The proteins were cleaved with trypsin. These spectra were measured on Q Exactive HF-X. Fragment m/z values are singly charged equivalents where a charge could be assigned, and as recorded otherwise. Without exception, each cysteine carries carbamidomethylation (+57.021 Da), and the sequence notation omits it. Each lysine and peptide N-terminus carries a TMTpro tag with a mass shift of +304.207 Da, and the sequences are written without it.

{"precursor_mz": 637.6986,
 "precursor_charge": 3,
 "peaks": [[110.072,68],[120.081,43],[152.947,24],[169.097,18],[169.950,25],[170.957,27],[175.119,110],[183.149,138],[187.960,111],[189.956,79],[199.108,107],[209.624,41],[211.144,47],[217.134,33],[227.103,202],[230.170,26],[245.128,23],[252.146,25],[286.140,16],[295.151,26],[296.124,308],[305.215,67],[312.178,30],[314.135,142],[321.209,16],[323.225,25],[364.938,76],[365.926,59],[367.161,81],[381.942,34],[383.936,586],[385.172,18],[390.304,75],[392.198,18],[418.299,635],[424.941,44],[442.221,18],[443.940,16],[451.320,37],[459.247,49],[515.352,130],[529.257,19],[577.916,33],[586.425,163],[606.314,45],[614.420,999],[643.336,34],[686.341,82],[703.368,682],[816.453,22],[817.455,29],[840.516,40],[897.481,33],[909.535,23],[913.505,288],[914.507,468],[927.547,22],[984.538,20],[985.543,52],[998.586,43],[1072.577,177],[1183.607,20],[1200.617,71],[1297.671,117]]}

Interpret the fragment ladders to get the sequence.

The 3+ precursor ion, m/z 637.6986, has neutral mass 1910.074 Da.

y ladder as read from the C-terminus, with water plus a proton (19.018) as the base:
y1 175.119: +156.101 = R
y2 312.178: +137.059 = H
y3 459.247: +147.069 = F
y4 606.314: +147.067 = F
y5 703.368: +97.054 = P
y6 816.453: +113.085 = L/I
y7 913.505: +97.052 = P
y8 984.538: +71.033 = A
y10 1200.617: +216.079 = a gap (could be D + T, or E + S, in either order)
y11 1297.671: +97.054 = P
Spacing between the final y ion and MH+: 613.41 = an unassigned stretch

b ions: N-terminus first, starting mass one proton (1.007):
b1 418.299: +417.292 = L/I with the terminal +304.21
b2 515.352: +97.053 = P
b3 614.420: +99.068 = V
b5 840.516: +226.096 = a gap (could be E + P, in either order)
b6 927.547: +87.031 = S
b7 998.586: +71.039 = A

Given the precursor mass, the b ion at 840.516 and the y ion at 1200.617 break bonds that are 129.04 apart: E

The peptide LPVPESAPIPFFHR is the match, with a theoretical mass of 1910.074 Da. The masses do not tell L from I, so that choice is not read from the ladders.

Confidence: confident, 99%
Labelled peaks: H immonium 110.072; F immonium 120.081; internal AP 169.097; y1 175.119; internal PI-28 183.149; internal PE-28 199.108; internal PI 211.144; internal PF-28 217.134; internal PE 227.103; internal PF 245.128; y2-17 295.151; internal PES-18 296.124; tag ion 305.215; y2 312.178; internal PES 314.135; internal PESA 385.172; a1 390.304; internal PFF 392.198; b1 418.299; y3-17 442.221; y3 459.247; b2 515.352; internal PFFH 529.257; a3 586.425; y4 606.314; b3 614.420; y5-17 686.341; y5 703.368; y6 816.453; b5 840.516; b6-18 909.535; y7 913.505; b6 927.547; y8 984.538; b7 998.586; y10 1200.617; y11 1297.671